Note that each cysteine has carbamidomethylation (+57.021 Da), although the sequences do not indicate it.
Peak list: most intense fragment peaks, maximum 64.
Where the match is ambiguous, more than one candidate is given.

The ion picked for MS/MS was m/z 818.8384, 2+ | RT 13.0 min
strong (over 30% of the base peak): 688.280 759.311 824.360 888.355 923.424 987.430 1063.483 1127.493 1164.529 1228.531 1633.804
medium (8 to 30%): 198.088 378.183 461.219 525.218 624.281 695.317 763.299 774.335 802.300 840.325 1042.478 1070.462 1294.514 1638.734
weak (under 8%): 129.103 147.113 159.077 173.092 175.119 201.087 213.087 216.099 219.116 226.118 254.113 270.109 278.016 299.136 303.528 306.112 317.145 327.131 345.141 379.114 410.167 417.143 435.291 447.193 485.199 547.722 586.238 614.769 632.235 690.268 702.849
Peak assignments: 129.103 y1-H2O; 147.113 y1; 198.088 b3-H2O; 216.099 b3; 306.112 internal TGM[+15.9949]; 317.145 a4; 327.131 b4-H2O; 345.141 b4; 378.183 y3; 379.114 internal M[+15.9949]CA; 447.193 internal M[+15.9949]VEA; 461.219 y4-CH4SO; 485.199 b6-H2O; 525.218 y4; 624.281 y5-CH4SO; 632.235 b7-H2O; 688.280 y5; 695.317 y6-CH4SO; 759.311 y6; 824.360 y7-CH4SO; 888.355 y7; 987.430 y8; 1070.462 y9-CH4SO; 1127.493 y10-CH4SO; 1228.531 y11-CH4SO
ID: GSAETGM[+15.9949]VEAYM[+15.9949]CAK [0.99]
Modified residues: oxidation on M7 and oxidation on M12
Chemical formula: C65H105N17O26S3
Theoretical neutral mass: 1635.6579 Da
Precursor error: +2.7 ppm
Bond coverage: 9 of 14
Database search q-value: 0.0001
Precursor neutral mass: 1635.662 Da

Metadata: The sample was prepared from Chlamydomonas reinhardtii. Cells disrupted with glass beads; membrane-enriched pellet solubilized in SDS/Laemmli, stacked in NuPAGE gel, in-gel trypsin digestion; nanoLC-MS/MS on a C18 column with 120-min gradient, Q Exactive HF, label-free. Recorded for this sample: material: cells, membrane-enriched pellet; treatment: control (UV-B blocked); time: 16 h; medium: High Salt Medium. The enzyme used for digestion was trypsin. Analysis was carried out on Q Exactive HF.